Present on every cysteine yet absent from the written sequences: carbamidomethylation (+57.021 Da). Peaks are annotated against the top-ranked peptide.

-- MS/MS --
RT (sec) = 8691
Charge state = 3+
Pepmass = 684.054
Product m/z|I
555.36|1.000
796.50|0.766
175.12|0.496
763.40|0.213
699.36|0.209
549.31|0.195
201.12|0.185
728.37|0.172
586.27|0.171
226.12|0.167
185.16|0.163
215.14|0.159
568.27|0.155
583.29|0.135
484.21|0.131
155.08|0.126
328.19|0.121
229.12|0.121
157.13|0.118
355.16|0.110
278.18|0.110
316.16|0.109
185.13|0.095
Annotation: y1 at 175.12, y5 at 555.36, y5^2 at 278.18, y8 at 796.50, b5 at 586.27, b6 at 699.36, b5-H2O at 568.27, a2 at 215.14, int PG at 155.08, int AI-CO at 157.13, int AI at 185.13, int DL-CO at 201.12, int DL at 229.12, int LVD at 328.19
Best match: IEDLDILVDEVGAIPGILR
Conf.: 90%
Modified residues: none | Calculated monoisotopic mass: 2049.1358 Da | Backbone bonds with an ion: 5 of 18 | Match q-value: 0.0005 | Protein: Transcriptional regulator, AsnC family (SPO0233, Q5LX25) | Location: 110-128 | Order not shown by the fragments: I1-D5, L7-V11, G12-I14, P15-L18

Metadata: Species in the dataset: Alteromonas macleodii and Ruegeria pomeroyi DSS-3. The proteins were cleaved with trypsin. The measurements were made on Orbitrap Fusion.